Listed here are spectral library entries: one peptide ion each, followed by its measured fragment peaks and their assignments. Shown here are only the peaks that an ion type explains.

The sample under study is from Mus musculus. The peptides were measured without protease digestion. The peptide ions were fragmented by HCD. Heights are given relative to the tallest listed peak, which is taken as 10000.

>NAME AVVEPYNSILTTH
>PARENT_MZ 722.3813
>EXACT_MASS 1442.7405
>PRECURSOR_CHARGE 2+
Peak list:
[102.056, 2396] <imm. E>
[110.072, 10000] <imm. H>
[136.076, 5051] <imm. Y>
[143.118, 6111] <a2>
[156.077, 5445] <y1>
[171.113, 9599] <b2>
[257.125, 1094] <y2>
[270.182, 5262] <b3>
[358.172, 1674] <y3>
[399.224, 1129] <b4>
[471.257, 1732] <y4>
[523.270, 4228] <y9(2+)>
[1045.533, 6557] <y9>
[1174.576, 985] <y10>
//
Reliability: confident, 99%